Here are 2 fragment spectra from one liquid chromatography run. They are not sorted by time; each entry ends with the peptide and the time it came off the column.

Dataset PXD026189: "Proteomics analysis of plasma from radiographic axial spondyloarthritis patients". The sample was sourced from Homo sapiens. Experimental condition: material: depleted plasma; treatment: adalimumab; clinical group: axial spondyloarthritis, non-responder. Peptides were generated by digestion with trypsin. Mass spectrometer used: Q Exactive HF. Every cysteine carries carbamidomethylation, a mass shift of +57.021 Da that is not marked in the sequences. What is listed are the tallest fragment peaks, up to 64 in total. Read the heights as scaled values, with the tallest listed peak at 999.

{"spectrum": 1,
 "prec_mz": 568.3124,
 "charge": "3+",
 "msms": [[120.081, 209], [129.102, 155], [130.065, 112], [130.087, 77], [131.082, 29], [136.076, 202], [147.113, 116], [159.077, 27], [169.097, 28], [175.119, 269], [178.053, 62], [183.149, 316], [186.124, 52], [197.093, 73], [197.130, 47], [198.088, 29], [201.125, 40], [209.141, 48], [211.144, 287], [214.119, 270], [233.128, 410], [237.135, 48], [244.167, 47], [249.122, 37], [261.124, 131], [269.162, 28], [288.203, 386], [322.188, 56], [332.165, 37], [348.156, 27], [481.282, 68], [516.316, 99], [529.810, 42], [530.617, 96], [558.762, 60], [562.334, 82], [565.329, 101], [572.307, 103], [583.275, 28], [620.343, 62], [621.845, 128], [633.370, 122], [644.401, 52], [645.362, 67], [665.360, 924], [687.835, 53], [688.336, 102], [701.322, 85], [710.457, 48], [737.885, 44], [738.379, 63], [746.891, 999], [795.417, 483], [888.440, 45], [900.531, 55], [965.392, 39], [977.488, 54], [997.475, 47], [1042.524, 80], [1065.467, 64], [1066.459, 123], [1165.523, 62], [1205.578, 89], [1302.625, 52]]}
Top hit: LPYSVVRNEQ[Deamidated]VEIR
Match probability: 0.90
Lower-ranked matches: LPYSVVRN[Deamidated]EQVEIR 0.05
Matched peaks for the leading candidate: [(175.119, "y1"), (288.203, "y2"), (516.316, "y4"), (645.362, "y5"), (888.440, "y7"), (572.307, "y9++"), (621.845, "y10++"), (665.360, "y11++"), (746.891, "y12++"), (795.417, "y13++"), (530.617, "y13+++"), (211.144, "b2"), (737.885, "y12-H2O++"), (738.379, "y12-NH3++"), (183.149, "a2"), (233.128, "int(PY-CO)"), (261.124, "int(PY)"), (348.156, "int(PYS)"), (136.076, "immonium Y")]
tR = 47.7 min

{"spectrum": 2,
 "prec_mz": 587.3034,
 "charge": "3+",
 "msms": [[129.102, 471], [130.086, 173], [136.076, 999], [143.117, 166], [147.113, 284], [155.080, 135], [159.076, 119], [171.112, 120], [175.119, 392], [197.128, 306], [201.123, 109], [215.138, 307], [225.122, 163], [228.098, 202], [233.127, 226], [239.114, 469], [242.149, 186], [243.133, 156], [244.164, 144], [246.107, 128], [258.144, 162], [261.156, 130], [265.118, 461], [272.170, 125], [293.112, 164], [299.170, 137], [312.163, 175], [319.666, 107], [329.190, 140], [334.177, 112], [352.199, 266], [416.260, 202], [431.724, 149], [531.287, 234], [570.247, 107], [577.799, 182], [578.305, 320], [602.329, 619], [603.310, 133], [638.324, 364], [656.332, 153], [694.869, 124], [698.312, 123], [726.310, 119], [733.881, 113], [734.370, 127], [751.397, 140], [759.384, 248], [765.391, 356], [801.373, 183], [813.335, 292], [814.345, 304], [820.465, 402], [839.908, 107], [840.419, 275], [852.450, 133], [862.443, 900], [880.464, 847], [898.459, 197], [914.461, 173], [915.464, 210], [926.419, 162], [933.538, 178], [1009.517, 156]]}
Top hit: ELQ[Deamidated]QRLEPYADQLR
Match probability: 0.90
Lower-ranked matches: ELQQ[Deamidated]RLEPYADQLR 0.10
Matched peaks for the leading candidate: [(175.119, "y1"), (416.260, "y3"), (531.287, "y4"), (602.329, "y5"), (765.391, "y6"), (862.443, "y7"), (431.724, "y7++"), (694.869, "y11++"), (759.384, "y12++"), (243.133, "b2"), (656.332, "b5"), (898.459, "b7"), (225.122, "b2-H2O"), (638.324, "b5-H2O"), (319.666, "b5-H2O++"), (751.397, "b6-H2O"), (880.464, "b7-H2O"), (215.138, "a2"), (242.149, "int(QL)"), (136.076, "immonium Y")]
tR = 50.8 min